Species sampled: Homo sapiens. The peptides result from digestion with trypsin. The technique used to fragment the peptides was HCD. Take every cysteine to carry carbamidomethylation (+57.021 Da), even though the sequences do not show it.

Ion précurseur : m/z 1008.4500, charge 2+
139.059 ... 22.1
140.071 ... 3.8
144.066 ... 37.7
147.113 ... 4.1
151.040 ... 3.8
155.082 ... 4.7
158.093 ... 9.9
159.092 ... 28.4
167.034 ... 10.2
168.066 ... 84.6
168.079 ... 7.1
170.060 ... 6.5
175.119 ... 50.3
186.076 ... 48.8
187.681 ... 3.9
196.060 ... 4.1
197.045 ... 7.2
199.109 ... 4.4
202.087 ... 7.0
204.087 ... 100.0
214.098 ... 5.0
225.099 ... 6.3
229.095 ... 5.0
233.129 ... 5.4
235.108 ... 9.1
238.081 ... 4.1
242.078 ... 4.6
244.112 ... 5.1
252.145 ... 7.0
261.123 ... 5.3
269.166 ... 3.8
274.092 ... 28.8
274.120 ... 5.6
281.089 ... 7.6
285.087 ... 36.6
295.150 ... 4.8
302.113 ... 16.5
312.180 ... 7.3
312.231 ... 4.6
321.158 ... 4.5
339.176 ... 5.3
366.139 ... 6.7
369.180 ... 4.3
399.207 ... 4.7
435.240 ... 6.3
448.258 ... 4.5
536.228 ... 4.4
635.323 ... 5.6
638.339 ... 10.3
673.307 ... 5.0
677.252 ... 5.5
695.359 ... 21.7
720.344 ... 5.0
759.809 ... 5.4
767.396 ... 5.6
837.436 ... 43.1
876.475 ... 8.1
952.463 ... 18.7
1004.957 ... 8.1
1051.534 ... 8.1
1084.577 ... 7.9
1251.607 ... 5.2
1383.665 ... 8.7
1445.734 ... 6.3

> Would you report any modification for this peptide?
No.

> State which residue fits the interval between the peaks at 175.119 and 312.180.
The gap amounts to 137.061; the matching residue is histidine (H) at residue mass 137.059.

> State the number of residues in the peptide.
Length: 20 residues.

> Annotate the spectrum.
* 175.119 = y1
* 312.180 = y2
* 399.207 = y3
* 638.339 = y6
* 695.359 = y7
* 837.436 = y9
* 952.463 = y10
* 1051.534 = y11
* 1251.607 = y13
* 302.113 = b2
* 158.093 = y1-NH3
* 295.150 = y2-NH3
* 274.120 = a2
* 159.092 = W immonium

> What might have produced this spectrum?
1) WDFGDGSAEVDAAGPAASHR (0.99)

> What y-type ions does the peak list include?
y1, y2, y3, y6, y7, y9, y10, y11 and y13.

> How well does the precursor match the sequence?
Computed m/z 1008.4457, giving +4.2 ppm error.

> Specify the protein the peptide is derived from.
Polycystin-1 (PKD1, P98161), residues 305 to 324.